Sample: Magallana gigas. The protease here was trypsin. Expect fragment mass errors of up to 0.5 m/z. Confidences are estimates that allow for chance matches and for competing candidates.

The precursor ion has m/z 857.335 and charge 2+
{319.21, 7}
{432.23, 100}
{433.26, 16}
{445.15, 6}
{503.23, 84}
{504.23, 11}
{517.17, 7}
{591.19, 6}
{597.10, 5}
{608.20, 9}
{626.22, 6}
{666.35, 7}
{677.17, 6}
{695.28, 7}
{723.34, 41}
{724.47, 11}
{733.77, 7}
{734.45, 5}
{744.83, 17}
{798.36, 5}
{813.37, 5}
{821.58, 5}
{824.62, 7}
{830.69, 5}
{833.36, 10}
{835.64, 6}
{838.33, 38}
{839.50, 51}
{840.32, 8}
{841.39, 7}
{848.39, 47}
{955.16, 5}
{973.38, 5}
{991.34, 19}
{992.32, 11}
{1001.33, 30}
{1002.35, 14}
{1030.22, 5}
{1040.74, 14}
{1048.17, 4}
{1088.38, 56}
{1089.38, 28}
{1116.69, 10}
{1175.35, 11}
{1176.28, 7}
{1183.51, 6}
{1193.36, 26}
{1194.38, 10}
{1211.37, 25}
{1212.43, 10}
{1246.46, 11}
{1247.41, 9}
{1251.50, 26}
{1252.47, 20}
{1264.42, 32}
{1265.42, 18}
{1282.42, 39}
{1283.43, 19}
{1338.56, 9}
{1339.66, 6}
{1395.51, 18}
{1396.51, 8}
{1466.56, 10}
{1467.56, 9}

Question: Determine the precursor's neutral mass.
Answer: 1712.655 Da, obtained as 2 × (m/z − 1.00728).

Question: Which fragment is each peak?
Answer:
432.23 y3
503.23 y4
666.35 y5
723.34 y6
838.33 y7
1001.33 y8
1088.38 y9
1251.50 y10
1338.56 y11
1395.51 y12
1466.56 y13
733.77 y13²⁺
319.21 b3
626.22 b6
991.34 b9
1211.37 b11
1282.42 b12
445.15 b5-H2O
608.20 b6-H2O
695.28 b7-H2O
973.38 b9-H2O
1030.22 b10-H2O
1193.36 b11-H2O
1264.42 b12-H2O
1183.51 a11
848.39 precursor-H2O²⁺
433.26 y3 isotope
504.23 y4 isotope
724.47 y6 isotope
992.32 b9 isotope
1002.35 y8 isotope
1089.38 y9 isotope
1194.38 b11-H2O isotope
1212.43 b11 isotope
1252.47 y10 isotope
1265.42 b12-H2O isotope
1283.43 b12 isotope
1339.66 y11 isotope
1396.51 y12 isotope
1467.56 y13 isotope

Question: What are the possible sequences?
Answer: C(cam)SAGSYSYDGYAPC(cam)R
Chance of being right: 99%

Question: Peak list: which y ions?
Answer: y3, y4, y5, y6, y7, y8, y9, y10, y11, y12 and y13.

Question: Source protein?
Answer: Fibropellin-1 (A0A8W8JHD7), residues 1695 to 1709 (other genes whose proteins hold it: 1).

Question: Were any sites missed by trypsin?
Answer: None present.

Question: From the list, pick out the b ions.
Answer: b3, b6, b9, b11 and b12.